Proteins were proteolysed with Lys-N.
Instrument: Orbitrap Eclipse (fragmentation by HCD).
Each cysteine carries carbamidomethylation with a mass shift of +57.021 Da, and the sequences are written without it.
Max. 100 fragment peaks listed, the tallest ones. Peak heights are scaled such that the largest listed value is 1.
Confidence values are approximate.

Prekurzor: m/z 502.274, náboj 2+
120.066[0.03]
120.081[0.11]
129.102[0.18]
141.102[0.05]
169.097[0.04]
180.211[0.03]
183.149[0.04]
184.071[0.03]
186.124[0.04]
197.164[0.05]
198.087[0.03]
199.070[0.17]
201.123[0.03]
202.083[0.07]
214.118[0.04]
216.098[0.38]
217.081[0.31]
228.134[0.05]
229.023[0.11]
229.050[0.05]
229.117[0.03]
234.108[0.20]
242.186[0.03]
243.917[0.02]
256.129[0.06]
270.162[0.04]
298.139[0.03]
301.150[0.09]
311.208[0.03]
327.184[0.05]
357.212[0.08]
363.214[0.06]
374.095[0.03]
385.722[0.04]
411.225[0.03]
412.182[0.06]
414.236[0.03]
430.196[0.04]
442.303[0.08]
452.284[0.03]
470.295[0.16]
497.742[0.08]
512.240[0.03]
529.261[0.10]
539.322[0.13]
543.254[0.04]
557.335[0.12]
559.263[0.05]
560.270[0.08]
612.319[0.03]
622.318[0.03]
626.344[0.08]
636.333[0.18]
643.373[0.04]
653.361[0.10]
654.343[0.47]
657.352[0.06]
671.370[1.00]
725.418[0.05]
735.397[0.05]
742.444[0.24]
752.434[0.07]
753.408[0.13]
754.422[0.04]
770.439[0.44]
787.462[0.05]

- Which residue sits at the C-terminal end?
  Serine [S].

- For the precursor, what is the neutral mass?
  1002.533 Da [(m/z − 1.00728) × 2].

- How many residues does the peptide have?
  It contains 9 residues.

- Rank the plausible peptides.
  KLDLSNVQS - firm

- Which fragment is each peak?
  internal SN-H2O	184.071
internal NV-CO	186.124
internal LS	201.123
internal SN	202.083
internal NV	214.118
y2-H2O	216.098
y2-NH3	217.081
internal VQ	228.134
internal LD	229.117
y2	234.108
b2	242.186
b5-H2O²⁺	270.162
internal SNV	301.150
b6-H2O²⁺	327.184
b3	357.212
b7²⁺	385.722
internal LSNV	414.236
y4-NH3	430.196
a4	442.303
b4-H2O	452.284
b4	470.295
b5-H2O	539.322
a6	643.373
b6-H2O	653.361
b6-NH3	654.343
b6	671.370
a7	742.444
b7-H2O	752.434
b7-NH3	753.408
b7	770.439

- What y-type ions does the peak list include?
  y2.

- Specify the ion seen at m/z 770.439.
  The signal at m/z 770.439 is annotated b7: the first 7 residues (KLDLSNV), charge 1+.